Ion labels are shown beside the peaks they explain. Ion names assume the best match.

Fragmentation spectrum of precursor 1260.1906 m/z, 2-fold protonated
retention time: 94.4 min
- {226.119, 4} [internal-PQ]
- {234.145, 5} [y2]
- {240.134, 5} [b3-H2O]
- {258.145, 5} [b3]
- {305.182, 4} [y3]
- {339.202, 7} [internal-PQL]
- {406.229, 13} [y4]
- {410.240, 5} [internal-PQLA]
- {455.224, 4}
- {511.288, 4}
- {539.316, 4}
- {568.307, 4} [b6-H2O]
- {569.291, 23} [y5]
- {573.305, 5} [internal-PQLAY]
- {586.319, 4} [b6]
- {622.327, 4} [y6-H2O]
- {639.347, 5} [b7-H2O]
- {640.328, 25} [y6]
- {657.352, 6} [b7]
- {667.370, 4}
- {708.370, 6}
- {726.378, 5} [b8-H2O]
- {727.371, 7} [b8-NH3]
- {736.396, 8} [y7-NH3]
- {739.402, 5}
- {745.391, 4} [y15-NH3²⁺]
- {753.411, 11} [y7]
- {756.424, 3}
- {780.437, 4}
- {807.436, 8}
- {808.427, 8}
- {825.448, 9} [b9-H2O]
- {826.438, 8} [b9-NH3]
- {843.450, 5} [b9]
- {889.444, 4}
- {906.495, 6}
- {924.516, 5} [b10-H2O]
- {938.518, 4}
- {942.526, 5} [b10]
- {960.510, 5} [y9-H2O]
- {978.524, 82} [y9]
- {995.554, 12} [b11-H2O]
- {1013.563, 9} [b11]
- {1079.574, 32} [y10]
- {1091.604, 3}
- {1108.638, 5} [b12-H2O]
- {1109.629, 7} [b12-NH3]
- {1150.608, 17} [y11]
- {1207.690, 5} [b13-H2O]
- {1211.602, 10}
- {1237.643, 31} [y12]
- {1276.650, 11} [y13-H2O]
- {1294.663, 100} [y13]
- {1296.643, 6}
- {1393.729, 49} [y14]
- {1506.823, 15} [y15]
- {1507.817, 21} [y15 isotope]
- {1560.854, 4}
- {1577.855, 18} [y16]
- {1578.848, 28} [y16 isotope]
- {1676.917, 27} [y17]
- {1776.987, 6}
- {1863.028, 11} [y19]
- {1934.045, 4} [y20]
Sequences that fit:
#1 GSIINTASVVALVGSATPQLAYTASK	99%
Error: +0.9 ppm
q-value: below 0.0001
Neutral mass: 2518.367 Da
Residues whose order the peaks leave open: G1-I3, I4-T6, S8-V9, P18-Q19, S25-K26

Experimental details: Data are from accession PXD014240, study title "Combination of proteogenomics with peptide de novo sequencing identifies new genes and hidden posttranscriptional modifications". The biological material was derived from Sordaria macrospora. Experimental condition: strain: R19027 (wild type); genotype: wild type; genome: PRJNA391581; material: mycelium; time: 7 days; medium: BMM liquid medium; method: trypsin digestion, pH 8. Protease: trypsin.